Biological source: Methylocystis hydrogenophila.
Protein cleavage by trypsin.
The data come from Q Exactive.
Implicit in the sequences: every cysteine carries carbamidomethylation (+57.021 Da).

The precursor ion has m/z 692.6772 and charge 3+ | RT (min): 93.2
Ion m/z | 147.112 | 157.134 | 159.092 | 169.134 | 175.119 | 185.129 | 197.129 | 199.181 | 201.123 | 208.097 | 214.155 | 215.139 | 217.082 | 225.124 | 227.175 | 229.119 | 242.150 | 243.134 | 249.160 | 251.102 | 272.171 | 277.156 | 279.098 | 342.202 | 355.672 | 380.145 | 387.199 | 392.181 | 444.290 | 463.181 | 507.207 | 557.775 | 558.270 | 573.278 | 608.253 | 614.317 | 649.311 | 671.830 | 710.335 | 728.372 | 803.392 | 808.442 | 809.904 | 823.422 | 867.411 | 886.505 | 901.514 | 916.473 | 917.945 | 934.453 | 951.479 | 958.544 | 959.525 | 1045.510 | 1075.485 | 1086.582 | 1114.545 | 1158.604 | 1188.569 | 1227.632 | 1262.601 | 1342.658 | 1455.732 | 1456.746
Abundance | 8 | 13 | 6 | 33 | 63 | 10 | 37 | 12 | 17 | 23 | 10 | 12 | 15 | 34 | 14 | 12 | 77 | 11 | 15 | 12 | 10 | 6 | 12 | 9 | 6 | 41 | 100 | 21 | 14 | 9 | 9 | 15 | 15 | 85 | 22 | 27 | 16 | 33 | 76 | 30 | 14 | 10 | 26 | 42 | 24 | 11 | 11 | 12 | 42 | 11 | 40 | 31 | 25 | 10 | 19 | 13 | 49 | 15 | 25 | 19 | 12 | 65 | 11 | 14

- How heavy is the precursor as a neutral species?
  (m/z − 1.00728) × 3 = 2075.010 Da.

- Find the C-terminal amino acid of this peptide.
  Arginine, i.e. R.

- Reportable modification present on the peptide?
  Negative.

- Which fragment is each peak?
  387.199 y3; 573.278 y4; 242.150 b2; 710.335 y5; 1342.658 y10; 175.119 y1; 1114.545 y8; 823.422 y6; 917.945 y14++; 380.145 int. TDY; 951.479 y7; 225.124 b2-NH3; 671.830 y10++; 728.372 y11++; 614.317 y9++; 809.904 y12++; 867.411 y13++; 392.181 int. DYI; 1227.632 y9; 201.123 int. ID-CO; 249.160 int. YI-CO; 557.775 y8++; 217.082 int. TD; 1456.746 y11 isotope; 279.098 int. DY; 229.119 int. ID; 251.102 int. DY-CO; 934.453 y7-NH3; 1455.732 y11; 214.155 a2; 342.202 int. IDL; 507.207 int. DYID; 159.092 imm. W; 355.672 y5++; 277.156 int. YI

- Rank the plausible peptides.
  LQTDYIDLYQLHWPDR
Estimated probability: 99%

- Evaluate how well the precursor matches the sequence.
  Error -0.7 ppm vs. calculated m/z 692.6777.

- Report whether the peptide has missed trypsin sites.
  Zero missed sites.

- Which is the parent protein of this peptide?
  Protein tas (EHO51_09725, A0A3G8M4Z4, Methylocystis rosea), residues 122 to 137; the same sequence is also encoded elsewhere (other genes: 1).